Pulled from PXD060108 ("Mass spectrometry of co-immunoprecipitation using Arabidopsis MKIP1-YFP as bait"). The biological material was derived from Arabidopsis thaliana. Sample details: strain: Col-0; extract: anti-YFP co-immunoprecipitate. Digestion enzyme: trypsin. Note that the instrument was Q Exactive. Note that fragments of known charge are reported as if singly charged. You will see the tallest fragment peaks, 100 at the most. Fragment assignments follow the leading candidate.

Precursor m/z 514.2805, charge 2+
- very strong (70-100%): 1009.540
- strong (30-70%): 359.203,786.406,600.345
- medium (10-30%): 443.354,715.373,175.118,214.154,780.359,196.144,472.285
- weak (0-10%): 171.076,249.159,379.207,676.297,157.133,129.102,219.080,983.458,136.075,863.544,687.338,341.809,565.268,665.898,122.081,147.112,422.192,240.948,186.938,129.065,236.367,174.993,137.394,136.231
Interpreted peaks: 175.118 is y1 +R, 359.203 is y3 +PS, 472.285 is y4 +I, 600.345 is y5 +Q, 715.373 is y6 +D, 786.406 is y7 +A, 214.154 is a2
First choice: QIADQIPSR, confident
Modified residues: none
Precursor mass error: +0.6 ppm
Matched intensity: 44%
Bond coverage: 6 of 8
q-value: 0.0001
Taxon: Arabidopsis thaliana
Neutral mass: 1026.546 Da